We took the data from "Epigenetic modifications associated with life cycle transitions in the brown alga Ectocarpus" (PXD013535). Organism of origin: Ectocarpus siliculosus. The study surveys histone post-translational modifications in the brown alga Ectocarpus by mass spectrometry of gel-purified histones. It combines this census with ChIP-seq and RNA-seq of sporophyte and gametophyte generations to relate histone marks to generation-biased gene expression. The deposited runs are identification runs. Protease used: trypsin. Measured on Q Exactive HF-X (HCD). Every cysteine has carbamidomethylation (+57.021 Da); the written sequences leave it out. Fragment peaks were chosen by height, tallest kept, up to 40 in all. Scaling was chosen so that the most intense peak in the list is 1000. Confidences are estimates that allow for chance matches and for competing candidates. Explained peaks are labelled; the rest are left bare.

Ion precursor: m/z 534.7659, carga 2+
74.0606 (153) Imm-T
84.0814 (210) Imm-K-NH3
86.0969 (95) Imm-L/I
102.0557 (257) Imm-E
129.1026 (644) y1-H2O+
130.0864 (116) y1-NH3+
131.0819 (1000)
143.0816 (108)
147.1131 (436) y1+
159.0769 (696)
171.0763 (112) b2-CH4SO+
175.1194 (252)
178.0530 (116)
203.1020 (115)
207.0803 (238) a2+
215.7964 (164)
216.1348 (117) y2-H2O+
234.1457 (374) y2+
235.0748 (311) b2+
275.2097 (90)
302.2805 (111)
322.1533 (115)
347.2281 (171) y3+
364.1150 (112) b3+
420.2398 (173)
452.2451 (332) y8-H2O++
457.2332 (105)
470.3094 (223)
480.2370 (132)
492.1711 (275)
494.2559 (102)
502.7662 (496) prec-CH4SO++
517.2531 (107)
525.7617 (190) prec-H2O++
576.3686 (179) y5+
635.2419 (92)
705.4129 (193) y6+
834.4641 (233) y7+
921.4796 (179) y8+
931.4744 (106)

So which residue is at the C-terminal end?
Lysine, written K.

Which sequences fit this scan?
M(+15.99)SEETKLSK [near certain]

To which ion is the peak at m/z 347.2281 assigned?
m/z 347.2281 is labelled y3+, which refers to the last 3 residues (LSK), charge 1+.